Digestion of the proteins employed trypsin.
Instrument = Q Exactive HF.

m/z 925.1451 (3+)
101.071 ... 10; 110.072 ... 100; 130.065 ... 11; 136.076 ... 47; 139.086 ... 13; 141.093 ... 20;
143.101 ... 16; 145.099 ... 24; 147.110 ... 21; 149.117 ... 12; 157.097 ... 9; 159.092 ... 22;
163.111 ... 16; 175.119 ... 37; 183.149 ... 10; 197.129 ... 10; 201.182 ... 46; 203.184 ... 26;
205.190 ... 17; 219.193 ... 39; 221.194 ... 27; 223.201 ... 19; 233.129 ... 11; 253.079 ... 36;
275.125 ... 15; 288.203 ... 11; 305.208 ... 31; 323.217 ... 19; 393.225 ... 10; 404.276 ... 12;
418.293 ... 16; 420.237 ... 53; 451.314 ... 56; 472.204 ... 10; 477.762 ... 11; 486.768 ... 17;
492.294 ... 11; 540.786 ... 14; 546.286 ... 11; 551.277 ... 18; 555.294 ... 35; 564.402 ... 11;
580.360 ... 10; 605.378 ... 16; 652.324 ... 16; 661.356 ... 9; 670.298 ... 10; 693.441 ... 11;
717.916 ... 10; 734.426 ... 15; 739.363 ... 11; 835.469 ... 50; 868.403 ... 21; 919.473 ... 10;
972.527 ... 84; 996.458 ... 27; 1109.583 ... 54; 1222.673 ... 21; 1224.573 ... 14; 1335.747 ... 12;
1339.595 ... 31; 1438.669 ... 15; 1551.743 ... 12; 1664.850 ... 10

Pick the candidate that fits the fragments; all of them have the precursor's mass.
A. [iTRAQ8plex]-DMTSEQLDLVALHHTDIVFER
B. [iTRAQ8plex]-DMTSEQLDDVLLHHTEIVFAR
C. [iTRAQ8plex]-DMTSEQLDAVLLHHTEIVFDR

Option: B; peptide: [iTRAQ8plex]-DMTSEQLDDVLLHHTEIVFAR. b and y ion matches: 9 for A, 24 for B and 9 for C.

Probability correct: 99%
Peak annotations: 175.119: y1; 393.225: y3; 492.294: y4; 605.378: y5; 734.426: y6; 835.469: y7; 972.527: y8; 486.768: y8++; 1109.583: y9; 555.294: y9++; 1222.673: y10; 1335.747: y11; 717.916: y12++; 420.237: b1; 551.277: b2; 652.324: b3; 739.363: b4; 868.403: b5; 996.458: b6; 1224.573: b8; 1339.595: b9; 1438.669: b10; 1551.743: b11; 1664.850: b12; 477.762: y8-H2O++; 546.286: y9-H2O++; 919.473: p-NH3+++; 275.125: int(HH); 472.204: int(QLDD); 101.071: Q immonium; 110.072: H immonium